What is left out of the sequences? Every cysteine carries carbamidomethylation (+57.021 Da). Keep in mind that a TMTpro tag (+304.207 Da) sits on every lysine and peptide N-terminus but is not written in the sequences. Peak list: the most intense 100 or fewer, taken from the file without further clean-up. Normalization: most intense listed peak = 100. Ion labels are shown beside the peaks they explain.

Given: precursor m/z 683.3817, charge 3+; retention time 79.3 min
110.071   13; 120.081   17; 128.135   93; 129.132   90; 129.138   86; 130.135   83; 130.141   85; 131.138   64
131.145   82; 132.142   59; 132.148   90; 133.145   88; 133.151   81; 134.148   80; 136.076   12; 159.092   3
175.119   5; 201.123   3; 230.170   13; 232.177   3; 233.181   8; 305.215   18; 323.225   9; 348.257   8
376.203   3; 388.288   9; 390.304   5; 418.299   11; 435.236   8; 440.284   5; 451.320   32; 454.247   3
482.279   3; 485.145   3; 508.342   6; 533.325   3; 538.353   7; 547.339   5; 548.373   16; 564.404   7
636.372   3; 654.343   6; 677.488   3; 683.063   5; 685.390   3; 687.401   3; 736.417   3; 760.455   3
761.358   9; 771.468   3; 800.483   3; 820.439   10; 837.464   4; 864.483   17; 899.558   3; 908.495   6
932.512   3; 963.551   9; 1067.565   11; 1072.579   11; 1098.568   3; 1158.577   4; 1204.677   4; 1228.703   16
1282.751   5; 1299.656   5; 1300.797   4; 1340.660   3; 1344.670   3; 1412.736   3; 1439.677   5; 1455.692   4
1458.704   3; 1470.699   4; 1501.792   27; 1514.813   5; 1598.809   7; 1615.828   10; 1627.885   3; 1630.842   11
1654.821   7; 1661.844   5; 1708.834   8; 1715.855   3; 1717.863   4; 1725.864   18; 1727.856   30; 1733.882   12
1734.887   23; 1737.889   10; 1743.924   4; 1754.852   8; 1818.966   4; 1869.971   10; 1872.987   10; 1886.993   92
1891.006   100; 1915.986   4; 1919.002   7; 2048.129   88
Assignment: not identified
Neutral mass: 2047.123 Da

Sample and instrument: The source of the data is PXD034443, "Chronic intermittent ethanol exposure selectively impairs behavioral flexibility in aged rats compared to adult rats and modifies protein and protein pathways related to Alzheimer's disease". Organism of origin: Rattus norvegicus. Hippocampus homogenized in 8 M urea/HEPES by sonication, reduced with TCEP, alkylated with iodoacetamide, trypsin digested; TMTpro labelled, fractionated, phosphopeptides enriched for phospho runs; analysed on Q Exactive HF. Recorded for this sample: material: hippocampus; time: aged (70 weeks old at start); tmt mix: ethanol gavage and water gavage rats; fraction: 4. The sample was digested using trypsin. Which instrument? Q Exactive HF.